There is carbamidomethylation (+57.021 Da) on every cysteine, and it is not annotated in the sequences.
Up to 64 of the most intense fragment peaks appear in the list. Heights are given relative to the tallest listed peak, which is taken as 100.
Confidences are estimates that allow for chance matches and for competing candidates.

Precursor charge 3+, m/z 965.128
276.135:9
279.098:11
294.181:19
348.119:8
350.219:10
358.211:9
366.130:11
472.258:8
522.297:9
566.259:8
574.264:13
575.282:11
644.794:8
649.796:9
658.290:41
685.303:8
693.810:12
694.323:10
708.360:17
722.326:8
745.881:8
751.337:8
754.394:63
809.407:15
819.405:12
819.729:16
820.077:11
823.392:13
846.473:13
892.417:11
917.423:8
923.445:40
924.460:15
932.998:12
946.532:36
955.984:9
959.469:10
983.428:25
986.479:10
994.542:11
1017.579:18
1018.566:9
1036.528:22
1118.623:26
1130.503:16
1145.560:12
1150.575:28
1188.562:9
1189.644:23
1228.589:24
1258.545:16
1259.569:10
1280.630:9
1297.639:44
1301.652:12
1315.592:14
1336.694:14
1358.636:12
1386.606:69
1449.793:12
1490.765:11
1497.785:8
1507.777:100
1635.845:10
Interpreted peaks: [(276.14, "int(FQ)"), (294.18, "y2"), (350.22, "b3"), (358.21, "int(PIF)"), (472.26, "int(PIFN)"), (522.30, "y4"), (658.29, "b12^2+"), (685.30, "b13-NH3^2+"), (693.81, "b13^2+"), (708.36, "b7"), (745.88, "y13-NH3^2+"), (754.39, "y13^2+"), (809.41, "y7"), (823.39, "b8"), (923.45, "y8"), (955.98, "y17^2+"), (959.47, "precursor-NH3^3+"), (983.43, "b9"), (1036.53, "y9"), (1130.50, "b10"), (1150.58, "y10"), (1258.55, "b11"), (1280.63, "y11-NH3"), (1297.64, "y11"), (1315.59, "b12"), (1386.61, "b13"), (1490.77, "y13-NH3"), (1507.78, "y13"), (1635.85, "y15")]
Plausible peptides:
#1 VLHVDSGDCFQGAPIFNLNTGEVEFK (high)
PTMs: only the fixed ones
Chemical formula: C129H193N33O41S
Calculated mass: 2892.3752 Da
Cleavages seen: 15 of 25
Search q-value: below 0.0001
Probably co-isolated: SGTYALM[Oxidation]ATAPDLLVFSR, 2+, precursor 964.99. Ions: y8 946.53, y9 1017.58, y10 1118.62, y12 1336.69

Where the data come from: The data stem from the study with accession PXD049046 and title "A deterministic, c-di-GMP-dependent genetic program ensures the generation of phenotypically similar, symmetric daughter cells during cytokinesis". organism=Myxococcus xanthus. Sample details: material: cells; treatment: biotin 100 µM and cephalexin 35 µg/ml; time: 4 h; medium: 1% CTT liquid medium; extract: streptavidin enrichment of biotinylated proteins, on-bead tryptic digest. Protease for the digest: trypsin. Note that the data were acquired on Orbitrap Exploris 480 with HCD fragmentation.